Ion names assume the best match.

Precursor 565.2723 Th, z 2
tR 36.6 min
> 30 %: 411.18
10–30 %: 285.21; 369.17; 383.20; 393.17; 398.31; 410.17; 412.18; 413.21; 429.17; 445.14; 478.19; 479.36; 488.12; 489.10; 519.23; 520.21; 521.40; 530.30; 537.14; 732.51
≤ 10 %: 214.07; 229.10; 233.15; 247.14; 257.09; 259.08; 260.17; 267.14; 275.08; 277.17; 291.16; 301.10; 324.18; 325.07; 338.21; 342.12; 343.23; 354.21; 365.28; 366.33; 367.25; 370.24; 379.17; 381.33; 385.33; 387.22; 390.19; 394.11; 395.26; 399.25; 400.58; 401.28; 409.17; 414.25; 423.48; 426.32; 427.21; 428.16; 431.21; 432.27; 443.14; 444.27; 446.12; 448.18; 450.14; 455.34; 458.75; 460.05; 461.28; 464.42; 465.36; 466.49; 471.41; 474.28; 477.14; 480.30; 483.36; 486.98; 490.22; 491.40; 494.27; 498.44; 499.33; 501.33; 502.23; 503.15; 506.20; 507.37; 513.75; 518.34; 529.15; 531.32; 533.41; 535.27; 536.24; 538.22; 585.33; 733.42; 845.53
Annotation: y3 = 369.17, y4 = 498.44, y5 = 585.33, y6 = 732.51, y7 = 845.53, b3 = 285.21, b4 = 398.31, b3-H2O = 267.14, b4-NH3 = 381.33, a3 = 257.09, y6 M+1 = 733.42
Rank 1: (+27.99)-NAAIFSEHGR
Confidence: speculative, 35%
Other candidates: -
Precursor neutral mass: 1128.530 Da

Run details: Derived from Trypanosoma cruzi Dm28c. Sample details: strain: Dm28c; treatment: pull-down bait TceIF4AIII. The protease here was trypsin. The spectra were recorded on LTQ Orbitrap XL ETD. MS2 resolution: low (0.5 m/z tolerance).